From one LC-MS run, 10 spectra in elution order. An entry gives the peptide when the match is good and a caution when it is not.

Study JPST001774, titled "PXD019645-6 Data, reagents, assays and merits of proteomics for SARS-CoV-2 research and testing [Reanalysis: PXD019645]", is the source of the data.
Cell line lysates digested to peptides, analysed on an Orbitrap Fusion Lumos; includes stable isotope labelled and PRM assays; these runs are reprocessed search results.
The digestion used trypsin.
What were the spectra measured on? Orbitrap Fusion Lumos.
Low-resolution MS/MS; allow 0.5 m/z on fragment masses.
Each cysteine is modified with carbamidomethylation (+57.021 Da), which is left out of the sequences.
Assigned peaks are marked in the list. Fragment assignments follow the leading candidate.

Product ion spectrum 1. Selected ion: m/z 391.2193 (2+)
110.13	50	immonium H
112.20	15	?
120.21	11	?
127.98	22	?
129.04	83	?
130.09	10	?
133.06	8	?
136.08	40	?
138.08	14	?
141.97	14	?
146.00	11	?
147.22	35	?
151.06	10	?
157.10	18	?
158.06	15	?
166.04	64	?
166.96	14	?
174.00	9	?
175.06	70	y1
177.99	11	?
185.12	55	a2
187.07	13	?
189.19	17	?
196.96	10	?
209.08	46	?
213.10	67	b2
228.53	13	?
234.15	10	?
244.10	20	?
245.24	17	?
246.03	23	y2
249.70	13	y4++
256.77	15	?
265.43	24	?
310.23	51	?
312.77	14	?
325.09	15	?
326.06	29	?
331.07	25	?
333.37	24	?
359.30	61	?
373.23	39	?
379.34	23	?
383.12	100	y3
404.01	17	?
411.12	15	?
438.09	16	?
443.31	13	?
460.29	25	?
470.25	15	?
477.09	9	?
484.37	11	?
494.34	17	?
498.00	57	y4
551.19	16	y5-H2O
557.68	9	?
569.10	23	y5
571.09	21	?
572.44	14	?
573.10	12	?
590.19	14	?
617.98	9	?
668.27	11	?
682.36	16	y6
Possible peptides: {"VLADHAR": "85%"}
Monoisotopic mass: 780.4242 Da; Order taken from the database: none

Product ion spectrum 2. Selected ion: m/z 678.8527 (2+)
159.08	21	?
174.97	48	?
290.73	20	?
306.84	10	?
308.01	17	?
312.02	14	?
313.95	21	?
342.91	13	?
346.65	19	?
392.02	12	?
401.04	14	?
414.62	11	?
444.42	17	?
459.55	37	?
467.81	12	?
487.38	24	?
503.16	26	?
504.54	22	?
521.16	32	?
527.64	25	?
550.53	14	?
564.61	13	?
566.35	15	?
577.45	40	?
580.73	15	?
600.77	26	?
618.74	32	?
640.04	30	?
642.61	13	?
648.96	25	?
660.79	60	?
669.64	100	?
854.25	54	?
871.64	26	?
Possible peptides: unassigned

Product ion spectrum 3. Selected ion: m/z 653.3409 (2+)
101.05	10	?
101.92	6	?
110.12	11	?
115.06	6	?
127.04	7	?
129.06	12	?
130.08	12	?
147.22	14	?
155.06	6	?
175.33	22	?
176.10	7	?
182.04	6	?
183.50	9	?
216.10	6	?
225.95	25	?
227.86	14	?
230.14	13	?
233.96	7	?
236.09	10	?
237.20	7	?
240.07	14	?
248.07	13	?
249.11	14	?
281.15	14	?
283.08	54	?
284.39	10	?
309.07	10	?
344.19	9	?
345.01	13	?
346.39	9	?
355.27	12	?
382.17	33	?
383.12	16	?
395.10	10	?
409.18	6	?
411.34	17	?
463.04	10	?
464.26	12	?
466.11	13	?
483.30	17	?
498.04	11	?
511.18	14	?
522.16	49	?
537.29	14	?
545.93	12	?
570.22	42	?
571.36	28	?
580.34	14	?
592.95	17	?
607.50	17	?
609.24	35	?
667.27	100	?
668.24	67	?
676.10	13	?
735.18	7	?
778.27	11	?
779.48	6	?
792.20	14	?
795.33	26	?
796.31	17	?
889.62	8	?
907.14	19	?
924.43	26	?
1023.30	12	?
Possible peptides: none found

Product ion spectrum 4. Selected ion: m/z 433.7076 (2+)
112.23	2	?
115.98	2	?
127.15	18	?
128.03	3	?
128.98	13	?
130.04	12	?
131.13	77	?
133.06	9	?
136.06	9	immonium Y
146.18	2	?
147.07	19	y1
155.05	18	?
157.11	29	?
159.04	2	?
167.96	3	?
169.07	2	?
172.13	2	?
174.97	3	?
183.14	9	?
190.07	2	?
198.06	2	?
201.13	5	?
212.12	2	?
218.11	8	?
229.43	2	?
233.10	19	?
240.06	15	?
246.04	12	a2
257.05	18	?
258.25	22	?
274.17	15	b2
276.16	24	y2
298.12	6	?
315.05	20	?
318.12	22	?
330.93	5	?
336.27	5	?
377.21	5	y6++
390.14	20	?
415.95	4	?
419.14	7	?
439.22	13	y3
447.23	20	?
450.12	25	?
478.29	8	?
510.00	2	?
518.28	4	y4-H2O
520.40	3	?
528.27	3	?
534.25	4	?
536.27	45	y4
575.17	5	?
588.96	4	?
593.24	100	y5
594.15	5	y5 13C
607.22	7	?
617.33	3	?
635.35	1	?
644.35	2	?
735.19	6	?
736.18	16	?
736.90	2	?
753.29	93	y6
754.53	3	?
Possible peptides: {"LCGPYEK": "95%"}
Monoisotopic mass: 865.4004 Da; Order taken from the database: none

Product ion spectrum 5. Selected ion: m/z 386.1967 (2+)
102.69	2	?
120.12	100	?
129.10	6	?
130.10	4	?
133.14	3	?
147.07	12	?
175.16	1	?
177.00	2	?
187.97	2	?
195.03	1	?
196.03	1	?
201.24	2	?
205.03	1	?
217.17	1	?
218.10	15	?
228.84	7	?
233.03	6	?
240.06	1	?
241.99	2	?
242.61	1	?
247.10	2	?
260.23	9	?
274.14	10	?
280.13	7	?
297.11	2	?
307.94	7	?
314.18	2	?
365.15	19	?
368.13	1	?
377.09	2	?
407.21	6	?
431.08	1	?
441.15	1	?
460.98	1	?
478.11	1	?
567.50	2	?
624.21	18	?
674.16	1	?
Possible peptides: no peptide assigned

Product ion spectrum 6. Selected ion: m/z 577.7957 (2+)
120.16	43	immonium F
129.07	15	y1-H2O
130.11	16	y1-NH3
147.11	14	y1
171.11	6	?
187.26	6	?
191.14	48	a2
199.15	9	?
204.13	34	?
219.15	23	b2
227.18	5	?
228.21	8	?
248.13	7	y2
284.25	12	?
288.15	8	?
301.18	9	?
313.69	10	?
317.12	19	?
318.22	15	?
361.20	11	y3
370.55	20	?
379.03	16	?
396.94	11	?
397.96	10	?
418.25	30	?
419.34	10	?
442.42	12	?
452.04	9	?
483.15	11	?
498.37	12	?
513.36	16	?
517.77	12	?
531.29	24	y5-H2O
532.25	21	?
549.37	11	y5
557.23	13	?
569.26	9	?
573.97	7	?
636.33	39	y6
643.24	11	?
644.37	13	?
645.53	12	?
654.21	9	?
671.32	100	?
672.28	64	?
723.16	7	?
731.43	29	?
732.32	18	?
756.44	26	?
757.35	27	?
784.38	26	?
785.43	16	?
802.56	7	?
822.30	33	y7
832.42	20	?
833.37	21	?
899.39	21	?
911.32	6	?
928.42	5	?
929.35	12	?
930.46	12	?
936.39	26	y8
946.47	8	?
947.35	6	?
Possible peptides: {"AFNWSSTLTK": "95%"}
Monoisotopic mass: 1153.5768 Da; Order taken from the database: A1-F2, S6-T7

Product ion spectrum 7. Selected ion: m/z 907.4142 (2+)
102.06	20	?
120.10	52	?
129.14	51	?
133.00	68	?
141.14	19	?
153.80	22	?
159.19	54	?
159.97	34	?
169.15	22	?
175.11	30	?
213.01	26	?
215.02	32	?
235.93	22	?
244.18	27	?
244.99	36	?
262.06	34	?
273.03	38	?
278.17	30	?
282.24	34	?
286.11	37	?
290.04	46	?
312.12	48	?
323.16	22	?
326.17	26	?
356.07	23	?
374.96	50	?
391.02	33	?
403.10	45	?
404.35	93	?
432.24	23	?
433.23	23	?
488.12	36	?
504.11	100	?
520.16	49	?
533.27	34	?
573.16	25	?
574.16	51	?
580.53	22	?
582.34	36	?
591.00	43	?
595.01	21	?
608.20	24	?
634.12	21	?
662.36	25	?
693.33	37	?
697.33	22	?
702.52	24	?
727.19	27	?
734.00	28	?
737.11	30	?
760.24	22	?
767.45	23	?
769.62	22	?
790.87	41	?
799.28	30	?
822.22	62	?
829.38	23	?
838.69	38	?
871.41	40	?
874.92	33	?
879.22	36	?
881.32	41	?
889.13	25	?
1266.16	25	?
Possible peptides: unidentified

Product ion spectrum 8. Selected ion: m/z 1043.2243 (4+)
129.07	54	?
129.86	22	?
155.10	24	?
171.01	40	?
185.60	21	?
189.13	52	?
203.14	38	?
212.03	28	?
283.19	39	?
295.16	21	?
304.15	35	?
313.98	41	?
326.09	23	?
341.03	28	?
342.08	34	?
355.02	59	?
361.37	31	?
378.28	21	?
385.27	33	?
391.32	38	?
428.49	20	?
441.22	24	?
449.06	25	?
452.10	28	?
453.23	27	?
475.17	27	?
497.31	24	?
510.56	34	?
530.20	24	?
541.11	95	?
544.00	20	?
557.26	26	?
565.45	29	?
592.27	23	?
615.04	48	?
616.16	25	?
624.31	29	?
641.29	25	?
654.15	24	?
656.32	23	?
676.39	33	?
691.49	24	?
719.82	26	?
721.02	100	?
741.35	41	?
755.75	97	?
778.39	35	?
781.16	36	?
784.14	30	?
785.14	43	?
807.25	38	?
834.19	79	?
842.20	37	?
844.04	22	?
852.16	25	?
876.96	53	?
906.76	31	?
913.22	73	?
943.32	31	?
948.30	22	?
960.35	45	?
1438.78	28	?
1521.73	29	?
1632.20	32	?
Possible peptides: no reliable match

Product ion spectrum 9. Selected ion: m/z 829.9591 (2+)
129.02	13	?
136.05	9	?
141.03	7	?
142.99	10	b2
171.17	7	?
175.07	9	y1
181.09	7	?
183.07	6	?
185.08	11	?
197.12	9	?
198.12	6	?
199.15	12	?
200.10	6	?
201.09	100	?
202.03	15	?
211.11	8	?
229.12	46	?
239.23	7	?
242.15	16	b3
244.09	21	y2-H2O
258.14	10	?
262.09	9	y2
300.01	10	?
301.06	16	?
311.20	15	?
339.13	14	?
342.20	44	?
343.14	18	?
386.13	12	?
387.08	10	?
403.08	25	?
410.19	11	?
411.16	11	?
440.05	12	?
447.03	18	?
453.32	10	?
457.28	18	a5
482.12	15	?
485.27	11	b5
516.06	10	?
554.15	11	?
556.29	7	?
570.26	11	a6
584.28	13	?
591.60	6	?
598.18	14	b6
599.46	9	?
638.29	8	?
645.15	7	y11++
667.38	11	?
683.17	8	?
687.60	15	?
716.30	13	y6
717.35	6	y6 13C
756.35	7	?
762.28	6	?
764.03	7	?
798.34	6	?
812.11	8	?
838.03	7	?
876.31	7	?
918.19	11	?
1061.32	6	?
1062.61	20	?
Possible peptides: {"AAVENLPTFLVELSR": "70%"}

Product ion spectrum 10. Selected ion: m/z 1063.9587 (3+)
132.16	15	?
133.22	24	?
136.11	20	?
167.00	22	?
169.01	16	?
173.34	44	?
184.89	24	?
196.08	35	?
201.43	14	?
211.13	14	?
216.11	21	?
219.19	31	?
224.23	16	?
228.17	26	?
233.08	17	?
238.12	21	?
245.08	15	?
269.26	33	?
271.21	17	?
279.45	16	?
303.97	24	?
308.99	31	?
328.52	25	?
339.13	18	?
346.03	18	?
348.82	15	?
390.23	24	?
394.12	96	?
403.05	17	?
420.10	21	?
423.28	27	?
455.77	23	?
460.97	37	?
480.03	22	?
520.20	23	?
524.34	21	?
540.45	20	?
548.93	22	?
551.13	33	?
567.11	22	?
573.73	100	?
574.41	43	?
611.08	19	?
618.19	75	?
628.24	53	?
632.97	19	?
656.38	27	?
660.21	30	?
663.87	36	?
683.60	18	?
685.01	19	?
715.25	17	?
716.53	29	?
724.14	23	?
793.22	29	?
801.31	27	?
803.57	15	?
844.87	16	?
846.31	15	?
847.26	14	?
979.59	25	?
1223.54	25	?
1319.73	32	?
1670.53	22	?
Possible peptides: unidentified